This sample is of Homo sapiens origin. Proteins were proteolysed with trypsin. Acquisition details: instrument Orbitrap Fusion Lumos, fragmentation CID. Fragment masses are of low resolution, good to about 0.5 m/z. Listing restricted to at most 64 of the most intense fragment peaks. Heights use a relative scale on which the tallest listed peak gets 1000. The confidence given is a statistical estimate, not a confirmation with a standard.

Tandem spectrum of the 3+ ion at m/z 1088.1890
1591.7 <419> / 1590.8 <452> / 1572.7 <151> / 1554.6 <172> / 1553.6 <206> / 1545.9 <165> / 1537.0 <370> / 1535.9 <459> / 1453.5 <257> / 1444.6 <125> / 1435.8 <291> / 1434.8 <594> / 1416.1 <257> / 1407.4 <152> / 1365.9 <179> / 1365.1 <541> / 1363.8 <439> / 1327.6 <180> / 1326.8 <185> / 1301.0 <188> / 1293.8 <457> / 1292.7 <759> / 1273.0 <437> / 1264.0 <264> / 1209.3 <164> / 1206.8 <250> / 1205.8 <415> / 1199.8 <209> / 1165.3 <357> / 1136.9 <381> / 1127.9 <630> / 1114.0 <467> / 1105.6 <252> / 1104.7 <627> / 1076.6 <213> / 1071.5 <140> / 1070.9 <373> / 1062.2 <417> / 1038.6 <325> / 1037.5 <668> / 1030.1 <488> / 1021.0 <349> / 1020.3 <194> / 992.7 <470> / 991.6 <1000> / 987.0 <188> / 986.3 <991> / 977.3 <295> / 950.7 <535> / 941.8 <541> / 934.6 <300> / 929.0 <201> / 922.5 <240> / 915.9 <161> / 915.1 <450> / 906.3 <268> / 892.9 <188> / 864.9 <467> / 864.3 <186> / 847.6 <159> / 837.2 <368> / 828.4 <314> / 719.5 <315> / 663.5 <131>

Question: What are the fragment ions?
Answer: 719.5 = y5, 847.6 = y6, 934.6 = y7, 991.6 = y8, 1104.7 = y9, 1205.8 = y10, 1292.7 = y11, 1363.8 = y12, 1434.8 = y13, 1535.9 = y14, 837.2 = y15^2+, 1114.0 = y19^2+, 1453.5 = y25^2+, 663.5 = b4, 922.5 = b6, 1037.5 = b7, 1326.8 = b9, 1590.8 = b11, 915.1 = b13^2+, 950.7 = b14^2+, 986.3 = b15^2+, 1136.9 = b18^2+, 1165.3 = b19^2+, 1273.0 = b21^2+, 1365.1 = b23^2+, 1572.7 = b11-18, 1199.8 = b20-18^2+, 1301.0 = y22^2+ or b22^2+, 992.7 = y8 isotope, 1038.6 = b7 isotope, 1105.6 = y9 isotope, 1206.8 = y10 isotope, 1293.8 = y11 isotope, 1435.8 = y13 isotope, 1537.0 = y14 isotope, 1591.7 = b11 isotope

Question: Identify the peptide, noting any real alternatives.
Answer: [TMT6plex]-QGTFC[Carbamidomethyl]VDC[Carbamidomethyl]ETYHTAASTLGSQGQTGK[TMT6plex]
How sure: 0.99

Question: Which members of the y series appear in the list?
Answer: y5, y6, y7, y8, y9, y10, y11, y12, y13, y14, y15, y19 and y25.